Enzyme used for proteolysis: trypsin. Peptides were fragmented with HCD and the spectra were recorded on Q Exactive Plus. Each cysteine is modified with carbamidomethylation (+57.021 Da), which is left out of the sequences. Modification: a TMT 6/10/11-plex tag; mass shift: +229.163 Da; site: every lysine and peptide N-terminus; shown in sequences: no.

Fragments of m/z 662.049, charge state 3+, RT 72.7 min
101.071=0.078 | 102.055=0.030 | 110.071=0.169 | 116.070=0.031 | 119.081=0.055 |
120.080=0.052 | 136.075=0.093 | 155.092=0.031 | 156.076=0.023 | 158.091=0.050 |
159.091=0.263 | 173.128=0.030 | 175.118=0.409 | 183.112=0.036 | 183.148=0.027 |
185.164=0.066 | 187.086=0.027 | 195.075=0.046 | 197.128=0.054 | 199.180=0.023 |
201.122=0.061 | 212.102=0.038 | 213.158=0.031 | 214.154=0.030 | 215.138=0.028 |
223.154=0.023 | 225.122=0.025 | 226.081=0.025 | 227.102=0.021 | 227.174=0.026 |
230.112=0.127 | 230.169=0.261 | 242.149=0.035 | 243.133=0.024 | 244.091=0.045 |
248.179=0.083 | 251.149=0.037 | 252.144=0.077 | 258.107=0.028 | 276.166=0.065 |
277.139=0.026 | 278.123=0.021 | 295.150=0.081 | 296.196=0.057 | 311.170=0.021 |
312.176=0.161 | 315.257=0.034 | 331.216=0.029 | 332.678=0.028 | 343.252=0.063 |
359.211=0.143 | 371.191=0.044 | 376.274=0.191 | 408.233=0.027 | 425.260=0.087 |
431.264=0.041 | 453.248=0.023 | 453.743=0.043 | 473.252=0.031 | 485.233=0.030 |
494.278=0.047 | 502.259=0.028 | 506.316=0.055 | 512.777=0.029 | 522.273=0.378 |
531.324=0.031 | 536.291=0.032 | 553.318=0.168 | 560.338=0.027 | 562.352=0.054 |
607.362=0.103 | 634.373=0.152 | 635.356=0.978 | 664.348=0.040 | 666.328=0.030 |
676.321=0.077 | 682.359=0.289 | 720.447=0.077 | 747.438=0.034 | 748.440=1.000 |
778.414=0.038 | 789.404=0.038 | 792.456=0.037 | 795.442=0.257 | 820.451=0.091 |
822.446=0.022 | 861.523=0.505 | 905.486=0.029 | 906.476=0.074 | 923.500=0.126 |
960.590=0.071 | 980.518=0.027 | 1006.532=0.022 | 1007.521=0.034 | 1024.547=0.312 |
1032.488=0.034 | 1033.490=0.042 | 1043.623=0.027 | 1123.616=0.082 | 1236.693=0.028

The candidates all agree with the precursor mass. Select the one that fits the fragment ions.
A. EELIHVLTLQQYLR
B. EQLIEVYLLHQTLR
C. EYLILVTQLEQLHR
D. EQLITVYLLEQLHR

The answer is C.

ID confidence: very strong, 99%
Assignments:
m/z 175.118: y1
m/z 312.176: y2
m/z 425.260: y3
m/z 553.318: y4
m/z 682.359: y5
m/z 795.442: y6
m/z 923.500: y7
m/z 1024.547: y8
m/z 512.777: y8 2+
m/z 1123.616: y9
m/z 1236.693: y10
m/z 359.211: b1
m/z 522.273: b2
m/z 635.356: b3
m/z 748.440: b4
m/z 861.523: b5
m/z 960.590: b6
m/z 158.091: y1-NH3
m/z 295.150: y2-NH3
m/z 408.233: y3-NH3
m/z 536.291: y4-NH3
m/z 664.348: y5-H2O
m/z 332.678: y5-H2O 2+
m/z 778.414: y6-NH3
m/z 905.486: y7-H2O
m/z 906.476: y7-NH3
m/z 453.248: y7-H2O 2+
m/z 453.743: y7-NH3 2+
m/z 1006.532: y8-H2O
m/z 1007.521: y8-NH3
m/z 1043.623: b7-H2O
m/z 331.216: a1
m/z 494.278: a2
m/z 607.362: a3
m/z 720.447: a4
m/z 173.128: internal-VT-CO
m/z 183.112: internal-VT-H2O
m/z 185.164: internal-LV-CO
m/z 199.180: internal-LI-CO
m/z 201.122: internal-VT
m/z 212.102: internal-TQ-H2O
m/z 213.158: internal-LV
m/z 214.154: internal-QL-CO
m/z 215.138: internal-LE-CO
m/z 223.154: internal-LH-CO
m/z 225.122: internal-LE-H2O
m/z 227.174: internal-LI
m/z 230.112: internal-TQ
m/z 242.149: internal-QL
m/z 243.133: internal-LE
m/z 251.149: internal-LH
m/z 258.107: internal-EQ
m/z 371.191: internal-QLE
m/z 101.071: imm(Q)
m/z 102.055: imm(E)
m/z 110.071: imm(H)
m/z 136.075: imm(Y)
m/z 230.169: intact tag